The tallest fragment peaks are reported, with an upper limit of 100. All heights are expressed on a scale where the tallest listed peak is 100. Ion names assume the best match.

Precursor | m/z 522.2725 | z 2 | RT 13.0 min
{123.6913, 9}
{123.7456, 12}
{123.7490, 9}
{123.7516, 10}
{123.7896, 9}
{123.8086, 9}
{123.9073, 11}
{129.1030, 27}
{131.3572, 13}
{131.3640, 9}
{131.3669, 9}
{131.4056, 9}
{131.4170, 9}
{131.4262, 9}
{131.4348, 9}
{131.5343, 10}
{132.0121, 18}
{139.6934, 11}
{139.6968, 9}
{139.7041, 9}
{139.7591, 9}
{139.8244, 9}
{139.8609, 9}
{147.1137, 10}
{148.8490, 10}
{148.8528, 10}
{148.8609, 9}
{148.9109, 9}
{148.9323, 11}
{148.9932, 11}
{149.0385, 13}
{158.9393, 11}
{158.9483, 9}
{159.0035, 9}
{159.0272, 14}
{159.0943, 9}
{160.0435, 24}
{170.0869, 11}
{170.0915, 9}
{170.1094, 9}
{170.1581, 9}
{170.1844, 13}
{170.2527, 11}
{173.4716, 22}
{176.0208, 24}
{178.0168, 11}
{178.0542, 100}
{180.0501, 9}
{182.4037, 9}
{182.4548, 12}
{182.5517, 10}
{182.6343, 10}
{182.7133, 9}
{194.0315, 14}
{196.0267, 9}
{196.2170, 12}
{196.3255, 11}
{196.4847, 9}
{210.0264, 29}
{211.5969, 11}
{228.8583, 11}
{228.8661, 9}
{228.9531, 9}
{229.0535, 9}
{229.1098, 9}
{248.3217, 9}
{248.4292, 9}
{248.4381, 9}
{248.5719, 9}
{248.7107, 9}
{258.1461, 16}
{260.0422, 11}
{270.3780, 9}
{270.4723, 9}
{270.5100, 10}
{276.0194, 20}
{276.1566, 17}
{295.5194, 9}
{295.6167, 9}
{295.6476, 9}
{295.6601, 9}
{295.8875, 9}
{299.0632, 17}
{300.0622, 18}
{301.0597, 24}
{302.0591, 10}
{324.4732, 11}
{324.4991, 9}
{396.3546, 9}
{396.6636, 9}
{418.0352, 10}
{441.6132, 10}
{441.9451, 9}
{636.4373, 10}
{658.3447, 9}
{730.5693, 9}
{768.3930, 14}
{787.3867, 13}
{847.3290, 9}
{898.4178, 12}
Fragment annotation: 147.1137: y1+, 276.1566: y2+, 658.3447: y6+, 787.3867: y7+, 768.3930: b7+, 129.1030: y1-H2O+, 258.1461: y2-H2O+, 898.4178: y8-NH3+
Peptide: KQEGPLDEK
Certainty: 70%
Lower-ranked matches: something else [30%]
Neutral mass: 1042.530 Da

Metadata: The sample derives from Candidatus Kuenenia stuttgartensis. Sample conditions: run type: fraction series; strain: CSTR1; material: cell extract; extract: size exclusion fraction F17 (0.5 mL); fraction: F17. The protease here was trypsin. Run on Orbitrap Fusion, fragmented with HCD.